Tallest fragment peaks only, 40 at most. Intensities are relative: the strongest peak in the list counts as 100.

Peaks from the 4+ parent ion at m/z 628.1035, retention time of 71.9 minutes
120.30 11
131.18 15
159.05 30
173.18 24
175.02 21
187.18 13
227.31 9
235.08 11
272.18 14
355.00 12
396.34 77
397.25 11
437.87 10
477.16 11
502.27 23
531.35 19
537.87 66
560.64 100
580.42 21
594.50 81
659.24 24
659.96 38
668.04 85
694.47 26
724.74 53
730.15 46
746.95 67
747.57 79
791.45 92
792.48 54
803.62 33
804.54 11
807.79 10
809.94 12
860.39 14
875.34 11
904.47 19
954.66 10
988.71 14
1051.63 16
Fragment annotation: 175.02 (y1 +R), 531.35 (y4 +DLK), 694.47 (y5 +Y), 791.45 (y6 +P), 396.34 (y6 2+), 904.47 (y7 +L), 1051.63 (y8 +F), 746.95 (y19 3+), 159.05 (b2 +SA), 272.18 (b3 +L), 730.15 (b14 2+), 803.62 (b15 2+ +F), 860.39 (b16 2+ +L), 131.18 (a2), 792.48 (y6 M+1)
Best candidate: SALPALGREHLEALFLPYDLKR
Confidence: fairly high, 90%
Next best: n/a
Molecular formula: C116H185N31O31
Precursor mass error: -0.2 ppm
Share of listed intensity explained: 42%
Bonds covered: 8 of 21
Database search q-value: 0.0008
Protein: RNA cytidine acetyltransferase (Nat10, Q8K224)
Position in protein: 803-824
Organism: Mus musculus
Neutral mass: 2508.385 Da

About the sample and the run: Sampled organism(s): Mus musculus. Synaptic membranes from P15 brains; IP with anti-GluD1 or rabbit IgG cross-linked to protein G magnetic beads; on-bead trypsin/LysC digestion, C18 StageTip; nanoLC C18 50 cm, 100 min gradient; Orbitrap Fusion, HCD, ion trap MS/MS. Sample details: strain: Swiss; material: brain synaptic membrane fraction; time: postnatal day 15; extract: immunoprecipitation, on-bead tryptic digest. Proteins were cut into peptides with trypsin. The instrument was Orbitrap Fusion Lumos, and the fragmentation method was HCD. Fragment m/z values are accurate only to about 0.5.